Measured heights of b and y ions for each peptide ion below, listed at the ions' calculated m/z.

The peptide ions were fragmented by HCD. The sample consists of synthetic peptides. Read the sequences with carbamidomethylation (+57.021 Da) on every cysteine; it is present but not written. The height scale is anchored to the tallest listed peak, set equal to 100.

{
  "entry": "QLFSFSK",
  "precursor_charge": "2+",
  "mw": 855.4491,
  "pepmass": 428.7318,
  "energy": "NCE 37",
  "peaks": [[147.113, 43, "y1"], [234.145, 100, "y2"], [242.150, 1, "b2"], [381.213, 35, "y3"], [468.245, 67, "y4"], [615.314, 31, "y5"], [710.351, 2, "b6"], [728.398, 2, "y6"]]
}

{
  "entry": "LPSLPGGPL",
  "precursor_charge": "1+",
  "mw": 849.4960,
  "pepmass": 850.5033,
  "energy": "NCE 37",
  "peaks": [[132.102, 1, "y1"], [211.144, 19, "b2"], [229.155, 82, "y2"], [286.176, 38, "y3"], [298.176, 47, "b3"], [343.198, 13, "y4"], [411.260, 7, "b4"], [440.250, 100, "y5"], [508.313, 1, "b5"], [553.334, 6, "y6"], [622.356, 1, "b7"], [737.419, 2, "y8"]]
}

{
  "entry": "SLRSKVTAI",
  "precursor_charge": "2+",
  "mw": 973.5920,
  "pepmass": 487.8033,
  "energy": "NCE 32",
  "peaks": [[132.102, 48, "y1"], [201.123, 17, "b2"], [203.139, 60, "y2"], [286.679, 5, "b5(2+)"], [304.187, 10, "y3"], [336.214, 20, "b6(2+)"], [357.224, 14, "b3"], [386.737, 38, "b7(2+)"], [403.255, 3, "y4"], [422.256, 72, "b8(2+)"], [444.257, 5, "b4"], [572.352, 67, "b5"], [618.382, 4, "y6"], [671.420, 100, "b6"], [772.468, 37, "b7"], [774.483, 4, "y7"], [843.505, 27, "b8"]]
}

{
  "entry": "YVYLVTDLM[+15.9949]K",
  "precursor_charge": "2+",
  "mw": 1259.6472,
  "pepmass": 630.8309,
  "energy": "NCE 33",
  "peaks": [[147.113, 4, "y1"], [263.139, 100, "b2"], [294.148, 23, "y2"], [312.157, 1, "y5(2+)"], [407.232, 22, "y3"], [418.233, 1, "y7(2+)"], [426.202, 35, "b3"], [499.765, 1, "y8(2+)"], [522.259, 16, "y4"], [539.286, 6, "b4"], [623.307, 50, "y5"], [722.375, 66, "y6"], [835.459, 37, "y7"], [998.523, 62, "y8"], [1097.591, 3, "y9"]]
}

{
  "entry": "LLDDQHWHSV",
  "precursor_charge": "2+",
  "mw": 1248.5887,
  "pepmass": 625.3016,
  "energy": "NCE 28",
  "peaks": [[205.118, 14, "y2"], [227.175, 35, "b2"], [342.177, 27, "y3"], [397.191, 5, "y6(2+)"], [454.704, 11, "y7(2+)"], [457.229, 7, "b4"], [512.218, 53, "y8(2+)"], [523.246, 31, "b8(2+)"], [528.257, 18, "y4"], [566.762, 27, "b9(2+)"], [568.760, 57, "y9(2+)"], [585.288, 6, "b5"], [665.315, 20, "y5"], [722.347, 19, "b6"], [793.374, 12, "y6"], [908.401, 33, "y7"], [1023.428, 100, "y8"], [1045.485, 8, "b8"], [1136.512, 13, "y9"]]
}